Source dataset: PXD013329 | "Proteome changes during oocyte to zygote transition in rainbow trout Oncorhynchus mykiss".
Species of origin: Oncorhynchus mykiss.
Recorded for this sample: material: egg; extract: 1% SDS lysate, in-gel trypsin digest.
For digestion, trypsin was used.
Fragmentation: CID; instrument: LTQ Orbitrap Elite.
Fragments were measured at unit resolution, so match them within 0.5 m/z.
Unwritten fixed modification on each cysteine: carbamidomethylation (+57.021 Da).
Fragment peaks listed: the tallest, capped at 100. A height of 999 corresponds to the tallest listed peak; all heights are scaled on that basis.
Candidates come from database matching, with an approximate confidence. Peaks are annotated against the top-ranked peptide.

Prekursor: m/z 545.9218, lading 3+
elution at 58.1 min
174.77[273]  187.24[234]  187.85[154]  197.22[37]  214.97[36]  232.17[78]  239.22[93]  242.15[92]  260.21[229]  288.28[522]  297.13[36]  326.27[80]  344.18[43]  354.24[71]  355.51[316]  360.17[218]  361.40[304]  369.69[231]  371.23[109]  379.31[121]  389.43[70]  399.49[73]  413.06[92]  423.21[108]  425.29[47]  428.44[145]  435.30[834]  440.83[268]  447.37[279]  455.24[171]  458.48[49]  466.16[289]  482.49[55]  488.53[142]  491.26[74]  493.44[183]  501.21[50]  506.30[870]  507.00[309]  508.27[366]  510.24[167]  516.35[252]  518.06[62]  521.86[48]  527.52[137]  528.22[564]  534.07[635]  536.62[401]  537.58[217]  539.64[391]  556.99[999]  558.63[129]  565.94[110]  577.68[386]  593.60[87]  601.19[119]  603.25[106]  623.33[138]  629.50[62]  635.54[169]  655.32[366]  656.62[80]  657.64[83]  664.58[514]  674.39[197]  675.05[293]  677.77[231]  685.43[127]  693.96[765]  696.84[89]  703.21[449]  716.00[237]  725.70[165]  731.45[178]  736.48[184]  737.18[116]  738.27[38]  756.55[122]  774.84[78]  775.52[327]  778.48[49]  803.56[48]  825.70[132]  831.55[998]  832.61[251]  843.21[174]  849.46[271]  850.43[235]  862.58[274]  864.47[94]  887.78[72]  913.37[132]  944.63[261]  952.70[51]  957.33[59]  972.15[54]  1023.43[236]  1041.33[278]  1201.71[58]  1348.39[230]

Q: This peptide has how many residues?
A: 14 residues in total.

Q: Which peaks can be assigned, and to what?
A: 232.17 b2; 288.28 y2; 435.30 y3; 440.83 y8^2; 482.49 y9-18^2; 506.30 y4; 508.27 b4; 556.99 b10-18^2; 565.94 b10^2; 629.50 y11^2; 655.32 b5; 664.58 y6; 675.05 b12^2; 703.21 y12^2; 731.45 b13^2; 1201.71 b11

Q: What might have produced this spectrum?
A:
* ACFEFTSESAAFIR: 99%

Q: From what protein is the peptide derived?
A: Vitellogenin (vtg1, Q92093), residues 1001 to 1014; it is shared, with other genes numbering 42.